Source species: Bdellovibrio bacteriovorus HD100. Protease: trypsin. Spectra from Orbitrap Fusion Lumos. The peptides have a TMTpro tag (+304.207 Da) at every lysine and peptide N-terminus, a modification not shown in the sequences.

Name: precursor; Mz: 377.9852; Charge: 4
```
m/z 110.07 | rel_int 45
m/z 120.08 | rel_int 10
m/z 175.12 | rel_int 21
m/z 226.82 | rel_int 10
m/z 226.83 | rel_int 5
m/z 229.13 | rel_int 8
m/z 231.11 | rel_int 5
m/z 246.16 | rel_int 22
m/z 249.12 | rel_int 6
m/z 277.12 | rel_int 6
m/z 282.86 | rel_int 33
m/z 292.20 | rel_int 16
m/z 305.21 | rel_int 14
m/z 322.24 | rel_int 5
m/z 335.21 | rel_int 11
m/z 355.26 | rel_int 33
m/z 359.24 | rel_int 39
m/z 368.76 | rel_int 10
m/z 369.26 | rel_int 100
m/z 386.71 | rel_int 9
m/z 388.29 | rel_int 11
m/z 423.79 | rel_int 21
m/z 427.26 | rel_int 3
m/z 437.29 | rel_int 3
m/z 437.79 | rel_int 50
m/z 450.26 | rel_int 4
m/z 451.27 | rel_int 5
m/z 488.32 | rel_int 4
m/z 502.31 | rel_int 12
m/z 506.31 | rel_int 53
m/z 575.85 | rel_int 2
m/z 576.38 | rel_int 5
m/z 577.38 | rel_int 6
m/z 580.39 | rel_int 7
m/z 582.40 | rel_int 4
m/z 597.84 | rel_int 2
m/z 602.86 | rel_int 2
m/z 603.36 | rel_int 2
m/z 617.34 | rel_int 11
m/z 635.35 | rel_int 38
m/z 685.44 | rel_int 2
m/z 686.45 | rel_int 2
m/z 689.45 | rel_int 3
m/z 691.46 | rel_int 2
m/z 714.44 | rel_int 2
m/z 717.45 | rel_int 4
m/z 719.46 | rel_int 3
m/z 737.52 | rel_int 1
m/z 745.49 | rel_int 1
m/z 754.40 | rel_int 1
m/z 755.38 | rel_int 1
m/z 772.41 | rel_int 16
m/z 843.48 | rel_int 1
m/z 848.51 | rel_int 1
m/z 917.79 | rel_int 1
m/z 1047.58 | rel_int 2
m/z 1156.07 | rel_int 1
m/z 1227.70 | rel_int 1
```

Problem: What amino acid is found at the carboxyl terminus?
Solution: Residue: arginine (R).

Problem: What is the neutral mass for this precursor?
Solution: Taking the proton mass 1.00728 off the m/z and then multiplying by 4 gives 1507.912 Da.

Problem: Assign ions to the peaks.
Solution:
175.12 → y1
246.16 → y2
359.24 → y3
506.31 → y4
635.35 → y5
772.41 → y6
386.71 → y6^2
737.52 → b1
369.26 → b1^2
437.79 → b2^2
292.20 → b2^3
502.31 → b3^2
335.21 → b3^3
575.85 → b4^2
229.13 → y2-17
617.34 → y5-18
754.40 → y6-18
755.38 → y6-17
249.12 → int(EF-28)
277.12 → int(EF)
110.07 → imm. H
120.08 → imm. F
305.21 → cleaved tag

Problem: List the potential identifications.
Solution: KHEFLAR
Match confidence: 0.99
Next best: -

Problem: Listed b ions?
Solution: b1, b2, b3 and b4.

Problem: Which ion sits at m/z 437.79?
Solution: At m/z 437.79: b2^2, corresponding to the first 2 residues (KH), charge 2+.

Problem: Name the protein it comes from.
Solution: histidine kinase (Bd3359, Q6MI20), residues 485 to 491.